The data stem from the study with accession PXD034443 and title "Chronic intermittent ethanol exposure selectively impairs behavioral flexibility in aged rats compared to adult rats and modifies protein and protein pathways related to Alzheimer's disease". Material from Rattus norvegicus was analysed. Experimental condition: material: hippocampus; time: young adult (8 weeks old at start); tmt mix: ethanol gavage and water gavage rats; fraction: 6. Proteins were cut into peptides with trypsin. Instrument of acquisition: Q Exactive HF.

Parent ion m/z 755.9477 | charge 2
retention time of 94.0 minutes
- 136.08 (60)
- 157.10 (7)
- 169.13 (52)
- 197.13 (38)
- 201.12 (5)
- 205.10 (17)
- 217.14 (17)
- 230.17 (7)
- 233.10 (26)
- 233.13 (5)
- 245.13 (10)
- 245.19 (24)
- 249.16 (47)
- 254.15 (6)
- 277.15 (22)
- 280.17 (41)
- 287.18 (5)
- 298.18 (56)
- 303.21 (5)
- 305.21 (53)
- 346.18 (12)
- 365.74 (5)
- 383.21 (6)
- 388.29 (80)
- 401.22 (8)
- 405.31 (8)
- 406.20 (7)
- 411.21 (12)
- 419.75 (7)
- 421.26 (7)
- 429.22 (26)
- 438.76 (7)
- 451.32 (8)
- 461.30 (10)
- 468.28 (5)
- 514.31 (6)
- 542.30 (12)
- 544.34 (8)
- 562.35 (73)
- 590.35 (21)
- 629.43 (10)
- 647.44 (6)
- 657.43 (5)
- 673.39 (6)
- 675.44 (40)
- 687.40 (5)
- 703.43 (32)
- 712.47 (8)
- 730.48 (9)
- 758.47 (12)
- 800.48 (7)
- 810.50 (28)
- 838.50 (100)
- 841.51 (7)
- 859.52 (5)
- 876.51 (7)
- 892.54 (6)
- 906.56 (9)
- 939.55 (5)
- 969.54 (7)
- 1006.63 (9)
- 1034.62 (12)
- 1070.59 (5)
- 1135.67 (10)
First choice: YLEK[TMTpro]PVTMLL
Assignment confidence: very high
Competing matches: none found
PTMs: a TMTpro tag on K4; Molecular formula: C65[13C]7H120N12[15N]2O18S; Mass error: +0.5 ppm; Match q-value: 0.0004; Protein: Dihydrolipoyllysine-residue acetyltransferase component of pyruvate dehydrogenase complex, mitochondrial (Dlat, P08461); Taxon: Rattus norvegicus
Fragment annotation:
- 136.08 (60) imm Y
- 157.10 (7) ?
- 169.13 (52) ?
- 197.13 (38) ?
- 201.12 (5) ?
- 205.10 (17) ?
- 217.14 (17) ?
- 230.17 (7) ?
- 233.10 (26) ?
- 233.13 (5) ?
- 245.13 (10) ?
- 245.19 (24) y2
- 249.16 (47) a2
- 254.15 (6) ?
- 277.15 (22) b2
- 280.17 (41) internal-PVT-H2O
- 287.18 (5) ?
- 298.18 (56) internal-PVT
- 303.21 (5) ?
- 305.21 (53) intact tag
- 346.18 (12) internal-TML
- 365.74 (5) ?
- 383.21 (6) ?
- 388.29 (80) ?
- 401.22 (8) ?
- 405.31 (8) ?
- 406.20 (7) b3
- 411.21 (12) ?
- 419.75 (7) ?
- 421.26 (7) ?
- 429.22 (26) internal-PVTM
- 438.76 (7) ?
- 451.32 (8) ?
- 461.30 (10) ?
- 468.28 (5) b5++
- 514.31 (6) ?
- 542.30 (12) internal-PVTML
- 544.34 (8) y7-H2O++
- 562.35 (73) ?
- 590.35 (21) ?
- 629.43 (10) internal-K[TMTpro]PV
- 647.44 (6) ?
- 657.43 (5) internal-LEK[TMTpro]-H2O
- 673.39 (6) y6
- 675.44 (40) internal-LEK[TMTpro]
- 687.40 (5) ?
- 703.43 (32) ?
- 712.47 (8) ?
- 730.48 (9) internal-K[TMTpro]PVT
- 758.47 (12) internal-EK[TMTpro]PV
- 800.48 (7) ?
- 810.50 (28) a4
- 838.50 (100) b4
- 841.51 (7) ?
- 859.52 (5) ?
- 876.51 (7) ?
- 892.54 (6) ?
- 906.56 (9) ?
- 939.55 (5) ?
- 969.54 (7) ?
- 1006.63 (9) a6
- 1034.62 (12) b6
- 1070.59 (5) ?
- 1135.67 (10) b7